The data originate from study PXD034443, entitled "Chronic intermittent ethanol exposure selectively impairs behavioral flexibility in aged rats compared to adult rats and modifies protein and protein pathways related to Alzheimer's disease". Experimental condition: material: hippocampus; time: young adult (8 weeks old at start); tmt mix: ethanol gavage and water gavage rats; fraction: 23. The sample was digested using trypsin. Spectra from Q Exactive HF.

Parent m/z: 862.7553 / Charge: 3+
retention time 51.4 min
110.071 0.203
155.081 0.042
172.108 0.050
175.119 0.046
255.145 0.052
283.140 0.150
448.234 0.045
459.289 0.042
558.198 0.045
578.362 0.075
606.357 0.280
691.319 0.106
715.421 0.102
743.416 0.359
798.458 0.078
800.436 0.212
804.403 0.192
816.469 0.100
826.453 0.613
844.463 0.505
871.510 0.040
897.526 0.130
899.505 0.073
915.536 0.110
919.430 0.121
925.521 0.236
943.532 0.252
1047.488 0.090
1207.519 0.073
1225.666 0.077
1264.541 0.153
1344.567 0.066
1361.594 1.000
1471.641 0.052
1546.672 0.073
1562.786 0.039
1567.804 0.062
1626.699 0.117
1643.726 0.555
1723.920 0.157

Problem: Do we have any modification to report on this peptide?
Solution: Yes, it has a TMTpro tag on the N-terminus, carbamidomethylation on C12 and carbamidomethylation on C18.

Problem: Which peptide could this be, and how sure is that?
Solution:
- [TMTpro]-PGFHTVPGQPGC[Carbamidomethyl]QDINEC[Carbamidomethyl]LR: confident

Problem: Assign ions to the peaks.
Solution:
110.071  imm H
155.081  internal PG
175.119  y1
283.140  internal PGQ
448.234  y3
459.289  b2
558.198  internal PGC[Carbamidomethyl]QD
578.362  a3
606.357  b3
691.319  y5
715.421  a4
743.416  b4
804.403  y6
816.469  a5
826.453  b5-H2O
844.463  b5
915.536  a6
919.430  y7
925.521  b6-H2O
943.532  b6
1047.488  y8
1207.519  y9
1225.666  b9
1264.541  y10
1344.567  y11-NH3
1361.594  y11
1471.641  y12-H2O
1546.672  y13
1626.699  y14-NH3
1643.726  y14

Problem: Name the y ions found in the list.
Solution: y1, y3, y5, y6, y7, y8, y9, y10, y11, y13 and y14.

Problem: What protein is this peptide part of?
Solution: Prolow-density lipoprotein receptor-related protein 1 (Lrp1, G3V928), residues 3812 to 3831.

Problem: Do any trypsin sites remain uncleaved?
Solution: No missed cleavages.

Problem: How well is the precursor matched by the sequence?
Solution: Compared with the calculated m/z (862.7553), the error amounts to 0.0 ppm.